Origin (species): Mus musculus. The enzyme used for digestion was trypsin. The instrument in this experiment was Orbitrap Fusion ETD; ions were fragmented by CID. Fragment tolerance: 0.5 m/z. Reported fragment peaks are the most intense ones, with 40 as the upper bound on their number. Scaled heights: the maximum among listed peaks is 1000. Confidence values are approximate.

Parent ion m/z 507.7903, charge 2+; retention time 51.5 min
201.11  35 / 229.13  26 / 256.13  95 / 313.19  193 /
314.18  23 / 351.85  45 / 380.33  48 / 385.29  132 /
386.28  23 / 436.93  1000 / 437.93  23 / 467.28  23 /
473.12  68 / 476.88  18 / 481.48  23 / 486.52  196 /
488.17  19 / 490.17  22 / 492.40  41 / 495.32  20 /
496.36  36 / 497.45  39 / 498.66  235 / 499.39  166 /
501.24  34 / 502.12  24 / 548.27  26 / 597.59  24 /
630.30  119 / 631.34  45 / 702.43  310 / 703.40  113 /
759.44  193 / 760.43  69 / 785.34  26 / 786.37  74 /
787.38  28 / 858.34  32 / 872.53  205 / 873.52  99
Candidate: (carb)-VIGPGYPIR
Confidence in the match: very likely, 90%
Close rivals: n/a
PTMs: carbamylation on the N-terminus; Mass error: +0.2 ppm; Explained intensity: 75%; From protein: Myelin-oligodendrocyte glycoprotein (Mog, Q61885); Protein positions: 33-41; Measured neutral mass: 1013.566 Da; Residues the ladder does not order: P4-G5, P7-R9
Identified fragments: 436.93 [y8 2+] | 702.43 [y6] | 498.66 [prec-H2O 2+] | 872.53 [y8] | 313.19 [b3] | 759.44 [y7] | 385.29 [y3] | 630.30 [b6] | 703.40 [y6 isotope] | 873.52 [y8 isotope] | 256.13 [b2] | 760.43 [y7 isotope] | 380.33 [y7 2+] | 631.34 [b6 isotope] | 351.85 [y6 2+] | 548.27 [y4] | 467.28 [b5] | 386.28 [y3 isotope]